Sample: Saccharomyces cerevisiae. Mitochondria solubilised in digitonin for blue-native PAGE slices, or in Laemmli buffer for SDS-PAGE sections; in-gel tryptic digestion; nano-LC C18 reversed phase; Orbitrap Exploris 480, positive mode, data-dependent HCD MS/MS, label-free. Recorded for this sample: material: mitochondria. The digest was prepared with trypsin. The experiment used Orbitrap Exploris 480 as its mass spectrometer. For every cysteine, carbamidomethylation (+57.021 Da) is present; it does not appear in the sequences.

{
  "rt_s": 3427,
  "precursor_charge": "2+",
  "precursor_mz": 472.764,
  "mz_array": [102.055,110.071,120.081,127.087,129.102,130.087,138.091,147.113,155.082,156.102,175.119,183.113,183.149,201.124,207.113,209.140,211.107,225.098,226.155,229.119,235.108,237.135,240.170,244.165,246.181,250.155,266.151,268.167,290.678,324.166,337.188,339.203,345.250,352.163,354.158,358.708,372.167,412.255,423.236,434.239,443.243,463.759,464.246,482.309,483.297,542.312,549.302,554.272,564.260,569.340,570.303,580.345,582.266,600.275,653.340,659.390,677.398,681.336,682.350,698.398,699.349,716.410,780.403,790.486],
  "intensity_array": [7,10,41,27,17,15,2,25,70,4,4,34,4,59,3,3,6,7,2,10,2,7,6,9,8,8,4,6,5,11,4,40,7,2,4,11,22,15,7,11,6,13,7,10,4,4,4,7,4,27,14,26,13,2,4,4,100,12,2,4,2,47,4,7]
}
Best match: EVFSHVVK
Reliability: 99%
Alternatives: none
Modifications: none
Formula: C44H69N11O12
Theoretical neutral mass: 943.5127 Da
Share of listed intensity explained: 46%
Bonds covered: 6 of 7
Source protein: Alcohol dehydrogenase 3, mitochondrial (ADH3, P07246)
Precursor neutral mass: 943.513 Da
Specificity: one end was not made by the enzyme
Order not fixed by the main ion series: E1-V2
Assignments:
147.113,y1
246.181,y2
345.250,y3
482.309,y4
569.340,y5
716.410,y6
358.708,y6++
229.119,b2
600.275,b5
699.349,b6
129.102,y1-H2O
130.087,y1-NH3
698.398,y6-H2O
211.107,b2-H2O
582.266,b5-H2O
681.336,b6-H2O
780.403,b7-H2O
102.055,a1
201.124,a2
463.759,parent-H2O++
464.246,parent-NH3++
324.166,int. SHV
354.158,int. FSH-H2O
372.167,int. FSH
423.236,int. SHVV
110.071,Imm-H
120.081,Imm-F